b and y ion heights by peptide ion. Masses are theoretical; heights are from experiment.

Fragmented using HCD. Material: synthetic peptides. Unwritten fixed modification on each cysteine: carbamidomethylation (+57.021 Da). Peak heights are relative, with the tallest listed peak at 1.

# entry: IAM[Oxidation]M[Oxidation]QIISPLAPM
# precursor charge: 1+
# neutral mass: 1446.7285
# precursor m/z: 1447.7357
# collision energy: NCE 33
         m/z    INTENSITY        label
======================================
    185.1284        0.058           b2
    247.1111        0.347           y2
    318.1482        0.077           y3
    332.1638        0.396           b3
    479.1992        0.183           b4
    607.2578        1.000           b5
    720.3419        0.560           b6
//

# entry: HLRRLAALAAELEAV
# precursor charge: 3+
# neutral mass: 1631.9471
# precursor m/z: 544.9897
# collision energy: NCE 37
         m/z    INTENSITY        label
======================================
    118.0863        0.264           y1
    189.1234        0.190           y2
    501.8196        0.061         b9++
    537.3382        0.132        b10++
    601.8594        1.000        b11++
    658.4015        0.244        b12++
    722.9228        0.602        b13++
    758.4413        0.086        b14++
//

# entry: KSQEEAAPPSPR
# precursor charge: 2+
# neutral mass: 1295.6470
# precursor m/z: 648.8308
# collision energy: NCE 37
         m/z    INTENSITY        label
======================================
    175.1190        0.040           y1
    216.1343        0.059           b2
    272.1717        0.093           y2
    344.1928        0.030           b3
    359.2037        0.025           y3
    456.2565        0.086           y4
    473.2354        0.028           b4
    553.3093        1.000           y5
    602.2780        0.036           b5
    624.3464        0.318           y6
    673.3151        0.042           b6
    695.3835        0.448           y7
    744.3522        0.120           b7
    824.4261        0.396           y8
    841.4050        0.009           b8
    953.4687        0.332           y9
   1025.4899        0.015          b10
   1081.5272        0.166          y10
   1168.5593        0.547          y11
//